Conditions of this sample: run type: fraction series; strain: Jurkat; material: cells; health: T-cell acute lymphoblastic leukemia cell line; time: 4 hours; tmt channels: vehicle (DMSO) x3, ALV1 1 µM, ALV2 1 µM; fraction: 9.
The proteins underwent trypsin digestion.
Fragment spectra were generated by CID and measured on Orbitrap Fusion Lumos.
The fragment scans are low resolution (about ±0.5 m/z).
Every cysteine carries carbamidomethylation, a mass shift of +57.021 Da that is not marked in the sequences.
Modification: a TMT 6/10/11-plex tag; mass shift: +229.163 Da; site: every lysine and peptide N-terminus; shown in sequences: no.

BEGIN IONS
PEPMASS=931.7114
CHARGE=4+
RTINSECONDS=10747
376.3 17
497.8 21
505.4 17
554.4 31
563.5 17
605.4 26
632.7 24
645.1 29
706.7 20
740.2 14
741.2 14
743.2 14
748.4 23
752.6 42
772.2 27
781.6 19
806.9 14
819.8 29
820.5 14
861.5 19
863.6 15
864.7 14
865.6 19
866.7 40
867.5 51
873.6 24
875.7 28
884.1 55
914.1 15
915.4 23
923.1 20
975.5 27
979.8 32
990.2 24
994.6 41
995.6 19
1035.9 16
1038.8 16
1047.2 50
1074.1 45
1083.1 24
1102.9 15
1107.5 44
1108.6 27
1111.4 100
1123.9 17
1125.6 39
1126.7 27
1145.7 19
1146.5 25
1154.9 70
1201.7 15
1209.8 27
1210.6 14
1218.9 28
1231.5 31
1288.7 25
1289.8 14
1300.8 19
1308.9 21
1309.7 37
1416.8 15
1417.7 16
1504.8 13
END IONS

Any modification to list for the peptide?
No modification to report.

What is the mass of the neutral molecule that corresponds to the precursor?
The value is 3722.816 Da, the product of (m/z − 1.00728) and 4.

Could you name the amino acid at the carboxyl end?
Lysine, K.

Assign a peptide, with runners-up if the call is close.
IVYPYEMYQSGANLVQCNTRPFDNEEK
ID confidence: 0.99

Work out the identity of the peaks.
- 376.3: y1
- 505.4: y2
- 554.4: y7++
- 605.4: b3
- 740.2: y10++
- 748.4: y4
- 752.6: b10++
- 863.6: y5
- 865.6: b5
- 867.5: y20+++
- 873.6: b13++
- 884.1: y12++
- 979.8: b15++
- 990.2: y14++
- 994.6: b6
- 995.6: b6 M+1
- 1047.2: y15++
- 1107.5: y7
- 1108.6: y7 M+1
- 1111.4: y17++
- 1123.9: b17++
- 1125.6: b7
- 1126.7: b7 M+1
- 1154.9: y18++
- 1209.8: y19-H2O++
- 1218.9: y19++
- 1231.5: b19++
- 1288.7: b8
- 1289.8: b8 M+1
- 1416.8: b9
- 1417.7: b9 M+1

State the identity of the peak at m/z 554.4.
The peak at m/z 554.4 is assigned to y7++, which represents the last 7 residues (PFDNEEK), charge 2+.